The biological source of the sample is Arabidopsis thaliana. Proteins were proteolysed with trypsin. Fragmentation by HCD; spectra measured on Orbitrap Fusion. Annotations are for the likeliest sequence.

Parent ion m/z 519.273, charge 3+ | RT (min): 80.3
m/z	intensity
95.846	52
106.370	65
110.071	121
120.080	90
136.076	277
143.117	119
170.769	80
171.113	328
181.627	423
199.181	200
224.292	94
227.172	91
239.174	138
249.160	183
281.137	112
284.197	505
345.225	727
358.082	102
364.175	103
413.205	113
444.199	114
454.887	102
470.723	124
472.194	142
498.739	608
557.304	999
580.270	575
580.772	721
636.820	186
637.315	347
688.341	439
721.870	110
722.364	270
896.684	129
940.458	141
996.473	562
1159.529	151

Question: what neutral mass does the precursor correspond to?
Applying (m/z − 1.00728) × 3 yields 1554.797 Da.

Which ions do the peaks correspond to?
557.304,y5
345.225,y3
580.772,y11++ iso1
498.739,y10++
580.270,y11++
996.473,y10
284.197,b3
688.341,y6
171.113,b2
136.076,Y immonium
1159.529,y11
110.071,H immonium
143.117,a2
413.205,y7++
721.870,y14++

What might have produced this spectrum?
1) IGILYGGGHMPDLGR (secure, 99%)

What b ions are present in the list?
b2 and b3.

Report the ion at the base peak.
The peak at m/z 557.304 comes from y5, that is, the last 5 residues (PDLGR), charge 1+.

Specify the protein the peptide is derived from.
Aspartate aminotransferase (AT9943_LOCUS19581, A0A7G2FAU0), residues 352 to 366; number of other genes with the same peptide: 2.

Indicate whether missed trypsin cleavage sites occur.
Zero missed sites.